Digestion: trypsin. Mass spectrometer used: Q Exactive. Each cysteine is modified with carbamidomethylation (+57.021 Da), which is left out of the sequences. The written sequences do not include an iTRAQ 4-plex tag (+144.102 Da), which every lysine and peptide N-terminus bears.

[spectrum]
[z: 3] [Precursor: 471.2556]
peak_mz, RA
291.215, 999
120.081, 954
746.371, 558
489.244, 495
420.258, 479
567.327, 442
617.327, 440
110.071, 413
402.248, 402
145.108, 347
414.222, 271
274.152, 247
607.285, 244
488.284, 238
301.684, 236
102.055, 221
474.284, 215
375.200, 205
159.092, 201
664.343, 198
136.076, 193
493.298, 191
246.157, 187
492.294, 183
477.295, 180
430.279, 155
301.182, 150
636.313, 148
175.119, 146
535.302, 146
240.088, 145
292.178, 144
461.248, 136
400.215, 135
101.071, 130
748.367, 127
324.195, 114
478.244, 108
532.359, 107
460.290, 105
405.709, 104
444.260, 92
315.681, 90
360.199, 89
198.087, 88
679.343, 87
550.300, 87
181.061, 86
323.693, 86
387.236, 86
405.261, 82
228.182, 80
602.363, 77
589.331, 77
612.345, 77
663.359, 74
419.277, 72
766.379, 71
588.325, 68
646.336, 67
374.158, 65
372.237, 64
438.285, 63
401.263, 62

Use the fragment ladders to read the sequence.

The 3+ precursor ion, m/z 471.2556, has neutral mass 1410.745 Da.

y series, C-terminal residue first, counted from water plus a proton (19.018):
y1 291.215: +272.197 = K(+144.10)
y2 420.258: +129.043 = E
y3 567.327: +147.069 = F
Step from the last y ion to MH+: 844.43 = an unassigned stretch

b series from the N-terminal end, starting value H+ (1.007):
b1 274.152: +273.145 = E with the terminal +144.10
b2 375.200: +101.048 = T
b3 488.284: +113.084 = L/I
b4 617.327: +129.043 = E
b5 746.371: +129.044 = E

Across the two ladders, b 746.371 to the complement of y 567.327: 99.06 = V

Matched peptide: ETLEEVFEK. Calculated mass: 1410.749 Da. Caveat: nothing in these steps tells L from I.

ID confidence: secure
Assignments:
- y1, 291.22
- y2, 420.26
- y3, 567.33
- b1, 274.15
- b2, 375.20
- b3, 488.28
- b4, 617.33
- b5, 746.37
- y2-H2O, 402.25
- y3-NH3, 550.30
- a1, 246.16
- a3, 460.29
- a4, 589.33
- Imm-E, 102.06
- Imm-F, 120.08
- intact tag, 145.11